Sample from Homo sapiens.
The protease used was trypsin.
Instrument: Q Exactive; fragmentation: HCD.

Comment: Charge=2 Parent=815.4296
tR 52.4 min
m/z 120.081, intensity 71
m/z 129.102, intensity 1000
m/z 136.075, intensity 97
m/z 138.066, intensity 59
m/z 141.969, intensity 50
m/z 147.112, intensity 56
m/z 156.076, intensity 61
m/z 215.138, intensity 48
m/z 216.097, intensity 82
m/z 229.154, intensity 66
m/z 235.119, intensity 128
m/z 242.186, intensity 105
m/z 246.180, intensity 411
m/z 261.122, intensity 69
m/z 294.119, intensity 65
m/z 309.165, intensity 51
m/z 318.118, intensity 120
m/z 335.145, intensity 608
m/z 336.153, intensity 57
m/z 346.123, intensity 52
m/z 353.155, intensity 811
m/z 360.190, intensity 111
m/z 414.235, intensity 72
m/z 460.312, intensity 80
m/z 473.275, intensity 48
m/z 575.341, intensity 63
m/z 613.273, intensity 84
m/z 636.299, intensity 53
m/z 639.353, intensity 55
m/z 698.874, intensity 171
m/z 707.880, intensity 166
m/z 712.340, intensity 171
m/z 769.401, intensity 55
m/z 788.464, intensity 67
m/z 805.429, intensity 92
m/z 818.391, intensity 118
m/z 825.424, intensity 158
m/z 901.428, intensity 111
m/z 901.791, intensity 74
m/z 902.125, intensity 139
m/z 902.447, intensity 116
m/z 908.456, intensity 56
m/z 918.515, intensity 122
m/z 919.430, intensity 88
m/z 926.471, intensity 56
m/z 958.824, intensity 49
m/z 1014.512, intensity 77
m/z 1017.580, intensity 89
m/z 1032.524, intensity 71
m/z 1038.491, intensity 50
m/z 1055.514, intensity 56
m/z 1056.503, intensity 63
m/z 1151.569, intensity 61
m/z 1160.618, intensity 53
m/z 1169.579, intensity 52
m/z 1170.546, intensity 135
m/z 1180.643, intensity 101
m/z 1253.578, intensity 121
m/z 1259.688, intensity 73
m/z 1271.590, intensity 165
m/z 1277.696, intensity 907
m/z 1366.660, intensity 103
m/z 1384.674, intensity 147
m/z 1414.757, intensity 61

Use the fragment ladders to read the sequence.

Precursor neutral mass is 1628.845 Da (m/z 815.4296, charge state 2+).

For the y series, read from the C-terminus and start from water plus a proton (19.018):
y2 246.180: +227.162 = a gap (could be K + V, in either order)
y4 460.312: +214.132 = a gap (could be L/I + T, in either order)
y5 575.341: +115.029 = D
y7 805.429: +230.088 = a gap (could be E + T, in either order)
y8 918.515: +113.086 = L/I
y9 1017.580: +99.065 = V
y10 1180.643: +163.063 = Y
y11 1277.696: +97.053 = P
y12 1414.757: +137.061 = H
Beyond the last y ion, up to the whole peptide (MH+): 215.09 = a gap (could be N + T, or Q + S, in either order)

From a start of one proton (1.007), the b ions read from the N-terminal end:
b2 216.097: +215.090 = a gap (could be N + T, or Q + S, in either order)
b3 353.155: +137.058 = H
b5 613.273: +260.118 = a gap (could be L/I + M(+15.99), or P + Y, in either order)
b6 712.340: +99.067 = V
b7 825.424: +113.084 = L/I
b8 926.471: +101.047 = T
b9 1055.514: +129.043 = E
b10 1170.546: +115.032 = D
b11 1271.590: +101.044 = T
b12 1384.674: +113.084 = L/I
The gap from the last b ion to the whole peptide (MH+, less water) is 227.17, which corresponds to a gap (could be K + V, in either order)

Together the steps give <gap 215.090>HPYVLTEDTL<gap 227.162>, with each open stretch written as its mass. L stands for leucine or isoleucine, which have the same mass.

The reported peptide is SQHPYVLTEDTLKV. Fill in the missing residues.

Gap 215.090 -> SQ (215.091)
Gap 227.162 -> KV (227.163)
The whole peptide comes to 1628.841 Da, against 1628.845 measured.

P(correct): 99%
Ions assigned: 246.180 [y2], 460.312 [y4], 575.341 [y5], 805.429 [y7], 918.515 [y8], 1017.580 [y9], 1180.643 [y10], 1277.696 [y11], 639.353 [y11^2], 1414.757 [y12], 707.880 [y12^2], 216.097 [b2], 353.155 [b3], 613.273 [b5], 712.340 [b6], 825.424 [b7], 926.471 [b8], 1055.514 [b9], 1170.546 [b10], 1271.590 [b11], 636.299 [b11^2], 1384.674 [b12], 229.154 [y2-NH3], 1259.688 [y11-H2O], 698.874 [y12-H2O^2], 335.145 [b3-H2O], 908.456 [b8-H2O], 1038.491 [b9-NH3], 1253.578 [b11-H2O], 1366.660 [b12-H2O], 215.138 [LT internal], 235.119 [HP internal], 242.186 [LK internal], 261.122 [PY internal], 346.123 [TED internal], 360.190 [PYV internal], 473.275 [PYVL internal], 136.075 [imm. Y]